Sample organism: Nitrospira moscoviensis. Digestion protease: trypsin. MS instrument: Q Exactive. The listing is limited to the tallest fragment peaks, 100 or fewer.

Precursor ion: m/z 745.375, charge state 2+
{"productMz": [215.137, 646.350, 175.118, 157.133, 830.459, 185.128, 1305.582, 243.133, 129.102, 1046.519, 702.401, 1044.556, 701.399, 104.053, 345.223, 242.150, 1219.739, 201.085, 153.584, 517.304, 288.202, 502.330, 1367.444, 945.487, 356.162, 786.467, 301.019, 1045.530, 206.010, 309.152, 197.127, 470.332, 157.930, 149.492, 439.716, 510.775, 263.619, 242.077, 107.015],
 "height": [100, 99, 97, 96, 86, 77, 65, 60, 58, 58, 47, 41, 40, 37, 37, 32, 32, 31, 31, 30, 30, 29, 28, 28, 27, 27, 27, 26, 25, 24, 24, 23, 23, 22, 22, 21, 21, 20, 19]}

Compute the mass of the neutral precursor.
First m/z − 1.00728, then × 2: 1488.735 Da.

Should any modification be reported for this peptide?
No modifications to list.

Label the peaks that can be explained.
- y1, 175.118
- y2, 288.202
- y4, 517.304
- y5, 646.350
- y7, 830.459
- y8, 945.487
- b2, 185.128
- b3, 242.150
- a2, 157.133

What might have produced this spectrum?
1) LAGSDTDAIEQTIR (firm, 99%)

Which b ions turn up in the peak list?
b2 and b3.